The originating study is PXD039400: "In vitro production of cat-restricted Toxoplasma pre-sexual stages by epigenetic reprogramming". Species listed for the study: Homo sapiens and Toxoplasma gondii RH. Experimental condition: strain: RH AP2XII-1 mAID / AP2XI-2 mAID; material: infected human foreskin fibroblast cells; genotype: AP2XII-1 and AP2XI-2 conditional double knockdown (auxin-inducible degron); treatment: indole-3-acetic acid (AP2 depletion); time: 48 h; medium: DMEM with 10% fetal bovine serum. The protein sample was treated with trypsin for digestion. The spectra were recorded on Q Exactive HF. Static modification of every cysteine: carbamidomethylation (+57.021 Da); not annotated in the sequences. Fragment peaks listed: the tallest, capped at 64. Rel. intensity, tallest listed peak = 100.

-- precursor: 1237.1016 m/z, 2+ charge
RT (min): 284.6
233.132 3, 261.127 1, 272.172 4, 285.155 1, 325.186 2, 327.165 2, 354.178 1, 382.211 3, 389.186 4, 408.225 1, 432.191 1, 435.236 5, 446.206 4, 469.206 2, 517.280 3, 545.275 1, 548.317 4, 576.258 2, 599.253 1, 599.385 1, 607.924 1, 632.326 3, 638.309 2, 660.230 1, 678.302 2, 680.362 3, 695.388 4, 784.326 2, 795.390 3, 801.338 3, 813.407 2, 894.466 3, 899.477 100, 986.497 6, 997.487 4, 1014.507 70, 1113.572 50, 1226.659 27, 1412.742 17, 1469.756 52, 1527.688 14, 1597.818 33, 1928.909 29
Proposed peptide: M(+15.99)IQGVSDEGAGWIVN(+0.98)GFFLYPR
Certainty: 0.99
Modified residues: oxidation on M1 and deamidation on N15 | Explained intensity: 88% | Backbone bonds with an ion: 15 of 21 | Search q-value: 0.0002 | Organism: Toxoplasma gondii | Observed mass: 2472.189 Da | Order not shown by the fragments: M1-I2, S6-E8, G9-A10, G16-F17, P21-R22
Ions assigned: 233.132 a2; 261.127 b2; 272.172 y2; 285.155 QGV internal; 325.186 b3-CH4SO; 382.211 b4-CH4SO; 389.186 b3; 408.225 FFL internal; 435.236 y3; 446.206 b4; 517.280 a5; 545.275 b5; 548.317 y4; 695.388 y5; 899.477 y7; 997.487 y8-NH3; 1014.507 y8; 1113.572 y9; 1226.659 y10; 1412.742 y11; 1469.756 y12; 1597.818 y14; 1928.909 y17